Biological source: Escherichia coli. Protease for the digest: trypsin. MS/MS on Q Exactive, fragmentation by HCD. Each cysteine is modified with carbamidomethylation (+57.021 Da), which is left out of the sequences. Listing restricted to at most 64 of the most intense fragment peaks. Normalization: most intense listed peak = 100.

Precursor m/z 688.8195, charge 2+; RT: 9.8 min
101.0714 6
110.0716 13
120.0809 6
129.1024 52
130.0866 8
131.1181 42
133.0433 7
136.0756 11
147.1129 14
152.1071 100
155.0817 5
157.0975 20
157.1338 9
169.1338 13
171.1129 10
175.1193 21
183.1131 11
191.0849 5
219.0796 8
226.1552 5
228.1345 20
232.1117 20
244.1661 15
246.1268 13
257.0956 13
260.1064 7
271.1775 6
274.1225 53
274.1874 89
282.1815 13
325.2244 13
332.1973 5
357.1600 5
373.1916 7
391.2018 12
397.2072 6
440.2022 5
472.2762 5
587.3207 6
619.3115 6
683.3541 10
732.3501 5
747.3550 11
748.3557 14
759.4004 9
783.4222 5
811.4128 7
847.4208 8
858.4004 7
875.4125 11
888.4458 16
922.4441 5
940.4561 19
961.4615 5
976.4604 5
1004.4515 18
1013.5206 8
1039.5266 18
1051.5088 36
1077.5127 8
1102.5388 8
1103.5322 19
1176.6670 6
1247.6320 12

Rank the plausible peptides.
- LCVEQCK(cr)M(ox)PK	0.99

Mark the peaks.
  101.07 Q immonium
  129.10 y1-H2O
  130.09 y1-NH3
  133.04 C(cam) immonium
  147.11 y1
  226.16 y2-H2O
  244.17 y2
  246.13 a2
  274.12 b2
  373.19 b3
  391.20 y3
  587.32 y4
  683.35 y5-CH4SO
  747.36 y5
  811.41 y6-CH4SO
  875.41 y6
  940.46 y7-CH4SO
  1004.45 y7
  1039.53 y8-CH4SO
  1103.53 y8

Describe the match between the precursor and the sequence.
The computed m/z is 688.8222; the error is therefore -3.9 ppm.

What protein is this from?
RNA polymerase sigma factor RpoD (rpoD, P00579), residues 290 to 299.